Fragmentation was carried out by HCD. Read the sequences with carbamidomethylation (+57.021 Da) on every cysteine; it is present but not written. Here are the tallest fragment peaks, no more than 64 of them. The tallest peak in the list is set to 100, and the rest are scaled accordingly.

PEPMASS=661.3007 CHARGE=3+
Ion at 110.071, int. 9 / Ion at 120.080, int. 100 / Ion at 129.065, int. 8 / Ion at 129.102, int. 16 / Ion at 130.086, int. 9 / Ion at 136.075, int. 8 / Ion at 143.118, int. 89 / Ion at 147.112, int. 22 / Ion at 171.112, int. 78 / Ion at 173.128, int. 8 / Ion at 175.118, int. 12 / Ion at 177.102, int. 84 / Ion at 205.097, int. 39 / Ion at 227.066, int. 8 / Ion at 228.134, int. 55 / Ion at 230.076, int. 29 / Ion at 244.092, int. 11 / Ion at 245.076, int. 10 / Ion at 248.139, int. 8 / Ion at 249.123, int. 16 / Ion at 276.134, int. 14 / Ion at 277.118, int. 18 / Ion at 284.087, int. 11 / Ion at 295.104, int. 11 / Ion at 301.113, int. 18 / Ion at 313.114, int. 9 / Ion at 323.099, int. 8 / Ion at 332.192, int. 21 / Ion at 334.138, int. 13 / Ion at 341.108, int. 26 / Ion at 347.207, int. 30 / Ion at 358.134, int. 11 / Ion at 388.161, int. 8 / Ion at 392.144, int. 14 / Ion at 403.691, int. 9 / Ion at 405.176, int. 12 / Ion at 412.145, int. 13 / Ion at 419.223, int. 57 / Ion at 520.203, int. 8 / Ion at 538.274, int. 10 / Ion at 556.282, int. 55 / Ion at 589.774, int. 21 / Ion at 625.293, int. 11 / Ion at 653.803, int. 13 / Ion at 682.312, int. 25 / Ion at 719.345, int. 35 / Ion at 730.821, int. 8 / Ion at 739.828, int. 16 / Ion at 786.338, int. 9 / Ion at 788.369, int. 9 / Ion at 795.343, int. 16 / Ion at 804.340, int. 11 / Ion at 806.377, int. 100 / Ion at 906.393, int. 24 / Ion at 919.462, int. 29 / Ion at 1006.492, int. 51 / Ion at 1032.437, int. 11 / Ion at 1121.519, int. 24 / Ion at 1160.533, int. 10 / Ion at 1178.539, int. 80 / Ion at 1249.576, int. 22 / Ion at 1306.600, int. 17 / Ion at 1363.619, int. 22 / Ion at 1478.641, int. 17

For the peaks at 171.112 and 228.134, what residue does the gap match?
Gap 57.022: glycine (G), residue mass 57.021.

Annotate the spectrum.
147.112 = y(1) +K, 332.192 = y(3) +GQ, 419.223 = y(4) +S, 556.282 = y(5) +H, 719.345 = y(6) +Y, 806.377 = y(7) +S, 403.691 = y(7) 2+, 919.462 = y(8) +L, 1006.492 = y(9) +S, 1121.519 = y(10) +D, 1178.539 = y(11) +G, 589.774 = y(11) 2+, 1249.576 = y(12) +A, 625.293 = y(12) 2+, 1306.600 = y(13) +G, 653.803 = y(13) 2+, 1363.619 = y(14) +G, 682.312 = y(14) 2+, 1478.641 = y(15) +D, 739.828 = y(15) 2+, 906.393 = y(18) 2+ +GFE, 171.112 = b(2) +VA, 228.134 = b(3) +G, 129.102 = y(1)-H2O, 130.086 = y(1)-NH3, 538.274 = y(5)-H2O, 788.369 = y(7)-H2O, 1160.533 = y(11)-H2O, 730.821 = y(15)-H2O 2+, 795.343 = y(16)-H2O 2+, 786.338 = b(9)-H2O, 143.118 = a(2), 129.065 = int AG, 177.102 = int GF-CO, 205.097 = int GF, 227.066 = int ED-H2O, 230.076 = int DGG, 244.092 = int AGD, 245.076 = int ED, 249.123 = int FE-CO, 276.134 = int AGF, 277.118 = int FE, 301.113 = int DGGA, 334.138 = int GFE, 388.161 = int SYH, 392.144 = int FED, 405.176 = int AGFE, 110.071 = imm(H), 120.080 = imm(F), 136.075 = imm(Y)

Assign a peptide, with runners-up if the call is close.
1. VAGFEDGGAGDSLSYHSGQK - 99%

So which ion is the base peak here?
You are looking at y(7) at m/z 806.377, which corresponds to the last 7 residues (SYHSGQK), charge 1+.